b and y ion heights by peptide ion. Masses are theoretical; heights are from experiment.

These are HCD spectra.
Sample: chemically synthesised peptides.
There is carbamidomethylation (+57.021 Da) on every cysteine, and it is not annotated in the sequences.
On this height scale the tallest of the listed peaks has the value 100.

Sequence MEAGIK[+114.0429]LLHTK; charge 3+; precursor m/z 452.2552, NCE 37
<peaks>
(147.113,59%) y1
(248.160,83%) y2
(261.090,52%) b2
(385.219,100%) y3
(389.149,12%) b4
(427.266,21%) y6(2+)
(483.808,17%) y7(2+)
(498.303,63%) y4
(611.388,77%) y5
(853.525,81%) y6
(1023.631,19%) y8
</peaks>

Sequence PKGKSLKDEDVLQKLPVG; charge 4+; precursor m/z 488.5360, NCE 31
<peaks>
(175.108,4%) y2
(226.155,17%) b2
(272.160,25%) y3
(321.203,1%) y6(2+)
(366.865,12%) b10(3+)
(370.245,35%) b7(2+)
(377.745,6%) y7(2+)
(385.245,8%) y4
(399.887,7%) b11(3+)
(411.271,3%) b4
(427.758,5%) b8(2+)
(437.582,3%) b12(3+)
(480.268,5%) b13(3+)
(485.280,1%) y13(3+)
(492.280,7%) b9(2+)
(498.303,1%) b5
(513.340,13%) y5
(522.966,7%) b14(3+)
(549.314,7%) y10(2+)
(549.793,58%) b10(2+)
(560.661,50%) b15(3+)
(593.012,20%) b16(3+)
(599.327,100%) b11(2+)
(611.388,4%) b6
(626.035,3%) b17(3+)
(641.398,25%) y6
(655.869,13%) b12(2+)
(670.875,1%) y12(2+)
(719.899,23%) b13(2+)
(739.482,2%) b7
(754.482,4%) y7
(783.946,11%) b14(2+)
(840.488,2%) b15(2+)
(854.509,1%) b8
(983.552,2%) b9
</peaks>

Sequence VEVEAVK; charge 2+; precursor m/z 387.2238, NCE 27
<peaks>
(147.113,12%) y1
(229.118,59%) b2
(246.181,13%) y2
(273.168,1%) y5(2+)
(317.218,20%) y3
(328.187,2%) b3
(446.261,18%) y4
(528.266,5%) b5
(545.329,100%) y5
(674.372,65%) y6
</peaks>

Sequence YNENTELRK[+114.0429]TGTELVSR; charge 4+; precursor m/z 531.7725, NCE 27
<peaks>
(175.119,10%) y1
(181.113,4%) y3(2+)
(237.655,7%) y4(2+)
(262.151,45%) y2
(278.114,50%) b2
(352.701,3%) y6(2+)
(361.219,100%) y3
(407.156,10%) b3
(458.600,7%) y11(3+)
(474.303,92%) y4
(501.614,3%) y12(3+)
(507.915,3%) b12(3+)
(535.297,17%) y13(3+)
(550.929,5%) b13(3+)
(573.311,22%) y14(3+)
(603.346,52%) y5
(616.325,45%) y15(3+)
(630.855,20%) y10(2+)
(654.340,60%) y16(3+)
(682.334,4%) b10(2+)
(687.397,33%) y11(2+)
(704.394,18%) y6
(710.844,4%) b11(2+)
(751.918,36%) y12(2+)
(761.415,35%) y7
(802.442,49%) y13(2+)
(825.890,8%) b13(2+)
(859.463,57%) y14(2+)
(862.463,8%) y8
(882.432,5%) b14(2+)
</peaks>

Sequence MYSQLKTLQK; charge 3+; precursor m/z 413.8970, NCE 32
<peaks>
(147.113,77%) y1
(275.171,29%) y2
(295.111,11%) b2
(309.203,2%) y5(2+)
(365.745,7%) y6(2+)
(382.143,3%) b3
(388.255,25%) y3
(429.774,13%) y7(2+)
(473.290,100%) y8(2+)
(489.303,78%) y4
(554.822,66%) y9(2+)
(617.398,69%) y5
(730.482,90%) y6
(858.541,23%) y7
(945.573,32%) y8
</peaks>

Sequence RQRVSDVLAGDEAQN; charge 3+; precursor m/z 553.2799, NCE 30
<peaks>
(133.061,29%) y1
(261.119,6%) y2
(371.701,5%) b6(2+)
(421.236,2%) b7(2+)
(477.778,10%) b8(2+)
(513.296,14%) b9(2+)
(541.807,9%) b10(2+)
(599.320,60%) b11(2+)
(663.842,100%) b12(2+)
(699.360,54%) b13(2+)
(742.395,2%) b6
(763.390,43%) b14(2+)
</peaks>

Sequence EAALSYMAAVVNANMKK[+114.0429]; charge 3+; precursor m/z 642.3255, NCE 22
<peaks>
(201.087,10%) b2
(261.156,11%) y1
(272.124,8%) b3
(385.208,3%) b4
(389.251,5%) y2
(410.211,3%) y6(2+)
(459.745,6%) y7(2+)
(509.279,4%) y8(2+)
(520.291,2%) y3
(544.798,5%) y9(2+)
(580.316,9%) y10(2+)
(634.334,10%) y4
(645.836,17%) y11(2+)
(705.371,9%) y5
(727.368,44%) y12(2+)
(770.884,100%) y13(2+)
(819.414,28%) y6
(827.426,23%) y14(2+)
(837.381,2%) b8
(862.945,31%) y15(2+)
(898.463,5%) y16(2+)
(908.418,5%) b9
(918.483,20%) y7
(1007.487,3%) b10
(1017.551,7%) y8
(1088.588,4%) y9
(1159.625,2%) y10
</peaks>

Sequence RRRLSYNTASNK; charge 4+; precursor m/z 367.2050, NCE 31
<peaks>
(147.113,39%) y1
(223.814,6%) b5(3+)
(261.156,20%) y2
(278.168,9%) b6(3+)
(316.182,51%) b7(3+)
(348.188,58%) y3
(349.865,45%) b8(3+)
(373.544,10%) b9(3+)
(402.555,9%) b10(3+)
(416.749,17%) b6(2+)
(419.225,36%) y4
(473.770,100%) b7(2+)
(520.273,7%) y5
(524.294,11%) b8(2+)
(559.812,25%) b9(2+)
(577.302,6%) y10(2+)
</peaks>

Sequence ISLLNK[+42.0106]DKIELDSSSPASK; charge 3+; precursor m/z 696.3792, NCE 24
<peaks>
(147.113,3%) y1
(201.123,24%) b2
(234.145,4%) y2
(314.207,15%) b3
(356.224,4%) b6(2+)
(402.235,14%) y4
(427.292,7%) b4
(446.225,4%) y9(2+)
(477.785,7%) b8(2+)
(489.267,9%) y5
(510.746,3%) y10(2+)
(534.327,8%) b9(2+)
(541.334,4%) b5
(567.288,2%) y11(2+)
(576.299,15%) y6
(598.848,27%) b10(2+)
(631.335,3%) y12(2+)
(655.390,10%) b11(2+)
(663.331,32%) y7
(688.849,15%) y13(2+)
(711.440,3%) b6
(712.903,14%) b12(2+)
(756.419,4%) b13(2+)
(773.902,23%) y14(2+)
(778.358,52%) y8
(826.467,5%) b7
(830.923,100%) y15(2+)
(843.451,1%) b15(2+)
(887.465,88%) y16(2+)
(891.442,34%) y9
(944.007,72%) y17(2+)
(954.562,12%) b8
(987.523,93%) y18(2+)
(1020.484,21%) y10
(1067.646,8%) b9
(1133.568,5%) y11
(1196.688,10%) b10
(1261.663,1%) y12
</peaks>